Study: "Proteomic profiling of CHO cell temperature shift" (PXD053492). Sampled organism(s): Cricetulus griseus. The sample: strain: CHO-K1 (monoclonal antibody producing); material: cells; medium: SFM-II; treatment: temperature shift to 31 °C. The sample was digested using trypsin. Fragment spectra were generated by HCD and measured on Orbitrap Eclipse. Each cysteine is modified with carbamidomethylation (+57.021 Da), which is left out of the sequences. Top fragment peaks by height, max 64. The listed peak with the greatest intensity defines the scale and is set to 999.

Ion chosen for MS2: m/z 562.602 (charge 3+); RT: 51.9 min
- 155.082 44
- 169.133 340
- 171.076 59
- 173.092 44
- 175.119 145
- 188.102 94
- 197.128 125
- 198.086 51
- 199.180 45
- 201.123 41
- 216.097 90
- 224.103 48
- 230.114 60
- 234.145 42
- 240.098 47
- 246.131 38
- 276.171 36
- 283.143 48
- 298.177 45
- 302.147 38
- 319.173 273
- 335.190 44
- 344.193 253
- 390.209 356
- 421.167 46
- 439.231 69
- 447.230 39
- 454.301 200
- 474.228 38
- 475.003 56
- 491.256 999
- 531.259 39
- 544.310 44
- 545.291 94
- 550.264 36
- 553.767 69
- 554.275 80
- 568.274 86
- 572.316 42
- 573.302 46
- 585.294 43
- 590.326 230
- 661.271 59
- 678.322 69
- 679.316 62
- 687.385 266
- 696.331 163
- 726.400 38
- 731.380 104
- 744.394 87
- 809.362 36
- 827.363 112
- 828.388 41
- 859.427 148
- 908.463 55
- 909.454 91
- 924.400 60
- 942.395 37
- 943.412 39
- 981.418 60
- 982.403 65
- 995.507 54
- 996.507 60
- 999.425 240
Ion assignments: 175.119 y1, 319.173 y3, 390.209 y4, 491.256 y5, 246.131 y5++, 590.326 y6, 687.385 y7, 344.193 y7++, 744.394 y8, 859.427 y9, 276.171 b2, 439.231 b3, 568.274 b4, 696.331 b5, 827.363 b6, 942.395 b7, 999.425 b8, 302.147 y3-NH3, 474.228 y5-NH3, 572.316 y6-H2O, 573.302 y6-NH3, 335.190 y7-H2O++, 726.400 y8-H2O, 550.264 b4-H2O, 678.322 b5-H2O, 679.316 b5-NH3, 809.362 b6-H2O, 924.400 b7-H2O, 981.418 b8-H2O, 982.403 b8-NH3, 155.082 GP internal, 169.133 PV-CO internal, 173.092 TA internal, 197.128 PV internal, 198.086 AGS-H2O internal, 201.123 VT internal, 216.097 AGS internal, 230.114 TAG internal, 298.177 PVT internal
Best candidate: KFYEQMN[Deamidated]GPVTAGSR (secure)
PTMs: deamidation on N7; Molecular formula: C73H112N20O24S; Calculated mass: 1684.7879 Da; Explained intensity: 76%; Backbone bonds with an ion: 12 of 14; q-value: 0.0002; Measured neutral mass: 1684.784 Da; Stretches of unproven order: K1-F2, G13-S14